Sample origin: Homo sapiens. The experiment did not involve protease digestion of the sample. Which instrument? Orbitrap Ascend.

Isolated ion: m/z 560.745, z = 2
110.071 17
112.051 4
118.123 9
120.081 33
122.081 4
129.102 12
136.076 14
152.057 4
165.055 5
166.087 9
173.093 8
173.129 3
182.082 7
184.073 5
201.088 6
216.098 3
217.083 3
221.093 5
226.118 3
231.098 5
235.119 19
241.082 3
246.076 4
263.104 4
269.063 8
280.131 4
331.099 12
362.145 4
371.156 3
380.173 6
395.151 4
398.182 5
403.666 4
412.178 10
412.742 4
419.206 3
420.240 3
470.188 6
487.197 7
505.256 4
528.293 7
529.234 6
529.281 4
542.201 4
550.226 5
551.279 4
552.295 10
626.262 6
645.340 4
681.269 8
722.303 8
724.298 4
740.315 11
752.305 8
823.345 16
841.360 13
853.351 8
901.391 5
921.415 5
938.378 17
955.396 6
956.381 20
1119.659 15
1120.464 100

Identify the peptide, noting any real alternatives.
* HPYNNNTNF: 99%

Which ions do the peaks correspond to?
[(166.09, "y1 +F"), (280.13, "y2 +N"), (235.12, "b2 +HP"), (398.18, "b3 +Y"), (626.26, "b5 +NN"), (740.32, "b6 +N"), (841.36, "b7 +T"), (955.40, "b8 +N"), (263.10, "y2-NH3"), (380.17, "b3-H2O"), (722.30, "b6-H2O"), (362.15, "b6-NH3++"), (823.35, "b7-H2O"), (412.18, "b7-H2O++"), (938.38, "b8-NH3"), (110.07, "immonium H"), (120.08, "immonium F"), (136.08, "immonium Y")]

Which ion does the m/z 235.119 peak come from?
m/z: 235.119 | Ion: b2 | Description: the first 2 residues (HP), charge 1+

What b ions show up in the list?
b2, b3, b5, b6, b7 and b8.

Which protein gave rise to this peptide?
Zinc finger ZZ-type and EF-hand domain-containing protein 1 (ZZEF1, O43149), residues 2706 to 2714.

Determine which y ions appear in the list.
y1 and y2.